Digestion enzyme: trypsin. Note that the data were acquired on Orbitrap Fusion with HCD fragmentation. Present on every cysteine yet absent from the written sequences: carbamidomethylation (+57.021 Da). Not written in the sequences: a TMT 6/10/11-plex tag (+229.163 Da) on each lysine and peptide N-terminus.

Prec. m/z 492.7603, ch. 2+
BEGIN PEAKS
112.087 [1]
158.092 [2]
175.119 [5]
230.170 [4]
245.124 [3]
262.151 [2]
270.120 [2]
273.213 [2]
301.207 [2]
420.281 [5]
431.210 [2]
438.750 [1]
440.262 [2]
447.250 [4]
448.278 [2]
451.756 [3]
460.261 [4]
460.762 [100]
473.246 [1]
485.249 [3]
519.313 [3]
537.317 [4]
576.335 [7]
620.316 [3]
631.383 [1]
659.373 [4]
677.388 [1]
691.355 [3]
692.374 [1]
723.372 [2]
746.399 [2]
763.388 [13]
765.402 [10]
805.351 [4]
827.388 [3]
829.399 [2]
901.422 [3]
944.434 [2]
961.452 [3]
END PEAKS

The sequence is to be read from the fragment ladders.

Converting the precursor at m/z 492.7603 (2+) to neutral mass gives 983.506 Da.

With a proton (1.007) as the starting point, the b ladder from the N-terminus reads:
b1 301.207: +300.200 = A with the terminal +229.16
b2 448.278: +147.071 = F
b3 519.313: +71.035 = A
b4 576.335: +57.022 = G
b5 723.372: +147.037 = M(+15.99)
Whole peptide (MH+, less water) minus the last b ion: 243.13 = perhaps R + S (order unknown)

Sequence with mass gaps: AFAGM[Oxidation]{243.13}.

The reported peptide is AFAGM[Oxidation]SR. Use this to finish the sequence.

- SR: calculated 243.133, observed 243.13
The peptide's calculated mass is 983.506 Da.

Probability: 0.99
Explained peaks: 112.087 R-NH3 immonium | 158.092 y1-NH3 | 175.119 y1 | 230.170 whole tag | 245.124 y2-NH3 | 262.151 y2 | 273.213 a1 | 301.207 b1 | 420.281 a2 | 448.278 b2 | 460.762 prec-CH4SO 2+ | 473.246 y5-CH4SO | 519.313 b3 | 576.335 b4 | 620.316 y6-CH4SO | 659.373 b5-CH4SO | 723.372 b5 | 746.399 b6-CH4SO